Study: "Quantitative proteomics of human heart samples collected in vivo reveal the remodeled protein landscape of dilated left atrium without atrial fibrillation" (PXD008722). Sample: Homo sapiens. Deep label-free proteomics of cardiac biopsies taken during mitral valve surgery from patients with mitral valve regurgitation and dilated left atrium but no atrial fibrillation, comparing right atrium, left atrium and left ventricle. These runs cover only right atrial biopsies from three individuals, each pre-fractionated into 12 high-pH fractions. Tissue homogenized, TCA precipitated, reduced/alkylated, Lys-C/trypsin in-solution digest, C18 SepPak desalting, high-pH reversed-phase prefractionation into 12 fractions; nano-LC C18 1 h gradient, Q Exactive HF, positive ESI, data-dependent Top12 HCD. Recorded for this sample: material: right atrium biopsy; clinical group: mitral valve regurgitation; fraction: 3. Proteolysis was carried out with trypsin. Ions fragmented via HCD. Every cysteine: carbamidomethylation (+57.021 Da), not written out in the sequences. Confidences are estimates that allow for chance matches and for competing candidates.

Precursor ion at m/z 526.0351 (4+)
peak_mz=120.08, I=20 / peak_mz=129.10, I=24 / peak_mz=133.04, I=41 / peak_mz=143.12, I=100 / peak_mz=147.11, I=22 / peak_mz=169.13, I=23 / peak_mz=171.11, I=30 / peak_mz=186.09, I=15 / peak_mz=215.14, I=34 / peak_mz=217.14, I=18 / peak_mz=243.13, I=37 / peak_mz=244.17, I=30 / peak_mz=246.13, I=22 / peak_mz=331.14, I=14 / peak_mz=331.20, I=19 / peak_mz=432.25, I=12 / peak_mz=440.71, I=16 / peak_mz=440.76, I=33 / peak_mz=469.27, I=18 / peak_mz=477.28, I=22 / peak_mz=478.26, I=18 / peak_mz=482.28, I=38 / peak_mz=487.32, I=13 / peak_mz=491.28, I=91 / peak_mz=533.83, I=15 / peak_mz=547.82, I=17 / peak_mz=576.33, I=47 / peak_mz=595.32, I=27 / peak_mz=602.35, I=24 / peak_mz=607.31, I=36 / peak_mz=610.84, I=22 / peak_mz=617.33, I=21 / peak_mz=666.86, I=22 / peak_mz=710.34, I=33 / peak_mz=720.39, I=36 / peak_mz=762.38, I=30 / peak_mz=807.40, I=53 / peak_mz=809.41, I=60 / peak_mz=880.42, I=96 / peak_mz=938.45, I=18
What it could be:
#1 RRQAPSIATIGSTCDLNLK | strong, 90%
Bond coverage: 8 of 18 | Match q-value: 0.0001 | Protein's organism: Homo sapiens | Neutral mass: 2100.111 Da | Order taken from the database: R1-A8, S12-T13, L16-L18
Ion assignments:
peak_mz=120.08, I=20, ann=unassigned / peak_mz=129.10, I=24, ann=y1-H2O / peak_mz=133.04, I=41, ann=C(cam) immonium / peak_mz=143.12, I=100, ann=unassigned / peak_mz=147.11, I=22, ann=y1 / peak_mz=169.13, I=23, ann=unassigned / peak_mz=171.11, I=30, ann=unassigned / peak_mz=186.09, I=15, ann=unassigned / peak_mz=215.14, I=34, ann=unassigned / peak_mz=217.14, I=18, ann=unassigned / peak_mz=243.13, I=37, ann=unassigned / peak_mz=244.17, I=30, ann=y4++ / peak_mz=246.13, I=22, ann=unassigned / peak_mz=331.14, I=14, ann=unassigned / peak_mz=331.20, I=19, ann=unassigned / peak_mz=432.25, I=12, ann=unassigned / peak_mz=440.71, I=16, ann=unassigned / peak_mz=440.76, I=33, ann=b8++ / peak_mz=469.27, I=18, ann=unassigned / peak_mz=477.28, I=22, ann=unassigned / peak_mz=478.26, I=18, ann=unassigned / peak_mz=482.28, I=38, ann=b9-H2O++ / peak_mz=487.32, I=13, ann=y4 / peak_mz=491.28, I=91, ann=b9++ / peak_mz=533.83, I=15, ann=unassigned / peak_mz=547.82, I=17, ann=b10++ / peak_mz=576.33, I=47, ann=b11++ / peak_mz=595.32, I=27, ann=unassigned / peak_mz=602.35, I=24, ann=y5 / peak_mz=607.31, I=36, ann=unassigned / peak_mz=610.84, I=22, ann=b12-H2O++ / peak_mz=617.33, I=21, ann=unassigned / peak_mz=666.86, I=22, ann=unassigned / peak_mz=710.34, I=33, ann=unassigned / peak_mz=720.39, I=36, ann=unassigned / peak_mz=762.38, I=30, ann=y6 / peak_mz=807.40, I=53, ann=unassigned / peak_mz=809.41, I=60, ann=unassigned / peak_mz=880.42, I=96, ann=unassigned / peak_mz=938.45, I=18, ann=unassigned